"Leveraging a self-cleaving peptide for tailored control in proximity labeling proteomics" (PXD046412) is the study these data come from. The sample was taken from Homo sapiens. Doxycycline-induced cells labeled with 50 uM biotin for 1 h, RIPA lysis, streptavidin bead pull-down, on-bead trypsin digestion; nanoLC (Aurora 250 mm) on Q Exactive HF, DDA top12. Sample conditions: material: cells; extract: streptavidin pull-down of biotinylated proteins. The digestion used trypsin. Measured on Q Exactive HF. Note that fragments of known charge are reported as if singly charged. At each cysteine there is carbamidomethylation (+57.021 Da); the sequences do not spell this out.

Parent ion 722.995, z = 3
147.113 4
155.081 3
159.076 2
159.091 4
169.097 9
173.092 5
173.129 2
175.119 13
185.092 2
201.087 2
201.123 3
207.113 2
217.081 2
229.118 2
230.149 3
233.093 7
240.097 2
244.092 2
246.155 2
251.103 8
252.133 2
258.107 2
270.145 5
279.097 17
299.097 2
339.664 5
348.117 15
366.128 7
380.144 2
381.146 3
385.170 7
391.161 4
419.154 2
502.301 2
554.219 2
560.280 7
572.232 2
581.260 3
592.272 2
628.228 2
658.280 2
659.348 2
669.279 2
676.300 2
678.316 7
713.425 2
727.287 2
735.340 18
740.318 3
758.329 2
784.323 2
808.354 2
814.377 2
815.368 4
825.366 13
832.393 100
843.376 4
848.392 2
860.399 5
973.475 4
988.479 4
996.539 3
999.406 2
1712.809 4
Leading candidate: AENNSEVGASGYGVPGPTW(kyn)DR [40%]; else none of these [60%]
Observed mass: 2165.963 Da
Assignments:
147.113 4 ?
155.081 3 internal-PG
159.076 2 internal-AS
159.091 4 W immonium
169.097 9 ?
173.092 5 a2
173.129 2 ?
175.119 13 y1
185.092 2 ?
201.087 2 b2
201.123 3 internal-EV-CO
207.113 2 ?
217.081 2 internal-SE
229.118 2 internal-EV
230.149 3 ?
233.093 7 ?
240.097 2 ?
244.092 2 internal-EN
246.155 2 ?
251.103 8 ?
252.133 2 internal-PGP
258.107 2 ?
270.145 5 ?
279.097 17 ?
299.097 2 ?
339.664 5 y5 2+
348.117 15 ?
366.128 7 ?
380.144 2 ?
381.146 3 ?
385.170 7 ?
391.161 4 ?
419.154 2 ?
502.301 2 ?
554.219 2 ?
560.280 7 ?
572.232 2 ?
581.260 3 y4
592.272 2 ?
628.228 2 b6-NH3
658.280 2 internal-PGPTW(kyn)D
659.348 2 ?
669.279 2 ?
676.300 2 ?
678.316 7 y5
713.425 2 ?
727.287 2 b7-NH3
735.340 18 y6
740.318 3 ?
758.329 2 ?
784.323 2 ?
808.354 2 ?
814.377 2 y7-H2O
815.368 4 y7-NH3
825.366 13 ?
832.393 100 y7
843.376 4 ?
848.392 2 ?
860.399 5 ?
973.475 4 ?
988.479 4 y9
996.539 3 ?
999.406 2 b11-NH3
1712.809 4 ?